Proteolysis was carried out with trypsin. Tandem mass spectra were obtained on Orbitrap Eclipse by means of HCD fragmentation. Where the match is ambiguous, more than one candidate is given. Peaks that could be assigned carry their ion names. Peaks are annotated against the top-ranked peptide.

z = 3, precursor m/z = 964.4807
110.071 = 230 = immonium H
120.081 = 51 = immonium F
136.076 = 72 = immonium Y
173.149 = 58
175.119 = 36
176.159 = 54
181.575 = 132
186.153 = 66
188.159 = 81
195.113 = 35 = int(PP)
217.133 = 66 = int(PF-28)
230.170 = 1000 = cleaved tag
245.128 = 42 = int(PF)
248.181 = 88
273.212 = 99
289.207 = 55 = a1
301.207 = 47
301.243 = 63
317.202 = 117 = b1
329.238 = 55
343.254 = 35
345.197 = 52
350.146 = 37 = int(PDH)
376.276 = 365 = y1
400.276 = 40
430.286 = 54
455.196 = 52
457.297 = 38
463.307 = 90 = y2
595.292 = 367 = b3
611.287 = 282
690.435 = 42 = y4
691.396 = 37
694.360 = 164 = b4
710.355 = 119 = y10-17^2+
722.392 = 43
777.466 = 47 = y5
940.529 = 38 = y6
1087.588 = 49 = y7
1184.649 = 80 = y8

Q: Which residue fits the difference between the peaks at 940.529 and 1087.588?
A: It works out to 147.059, which fits phenylalanine (F) (residue mass 147.068).

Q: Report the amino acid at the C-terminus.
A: K (lysine).

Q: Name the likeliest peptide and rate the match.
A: [+229.1629]-SYDVPPPPM[+15.9949]EPDHPFYSNISK[+229.1629] (99%)

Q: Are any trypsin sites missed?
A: No.

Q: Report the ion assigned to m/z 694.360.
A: The identity of the m/z 694.360 peak is b4: the first 4 residues (SYDV), charge 1+.

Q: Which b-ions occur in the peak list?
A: b1, b3 and b4.